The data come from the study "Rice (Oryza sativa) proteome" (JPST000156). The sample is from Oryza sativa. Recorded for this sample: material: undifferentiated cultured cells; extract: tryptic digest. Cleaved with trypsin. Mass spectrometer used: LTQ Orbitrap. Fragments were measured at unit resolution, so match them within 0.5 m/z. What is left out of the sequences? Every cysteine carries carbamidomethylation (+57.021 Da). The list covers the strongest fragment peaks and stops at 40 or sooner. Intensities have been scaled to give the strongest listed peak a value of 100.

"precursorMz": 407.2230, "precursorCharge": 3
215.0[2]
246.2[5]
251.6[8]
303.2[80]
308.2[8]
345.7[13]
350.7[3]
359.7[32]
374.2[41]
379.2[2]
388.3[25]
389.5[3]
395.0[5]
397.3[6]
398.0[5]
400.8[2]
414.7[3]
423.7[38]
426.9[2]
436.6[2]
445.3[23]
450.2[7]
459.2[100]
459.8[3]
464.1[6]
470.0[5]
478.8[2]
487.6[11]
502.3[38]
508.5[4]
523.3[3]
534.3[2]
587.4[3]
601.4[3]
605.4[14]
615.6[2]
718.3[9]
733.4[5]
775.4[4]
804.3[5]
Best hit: EHAPVALGAAGAR (confidence 99%)
Modified residues: none
Elemental formula: C52H86N18O16
Calculated mass: 1218.6469 Da
Intensity explained: 82%
Backbone bonds with an ion: 8 of 12
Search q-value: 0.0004
Precursor neutral mass: 1218.647 Da
Annotated peaks: b10^2 (459.2); y3 (303.2); y4 (374.2); y6 (502.3); b9^2 (423.7); b7^2 (359.7); b8^2 (388.3); y5 (445.3); b6 (605.4); b11^2 (487.6); b7 (718.3); y7^2 (308.2); y6^2 (251.6); y2 (246.2); b8 (775.4); b12^2 (523.3); b5 (534.3)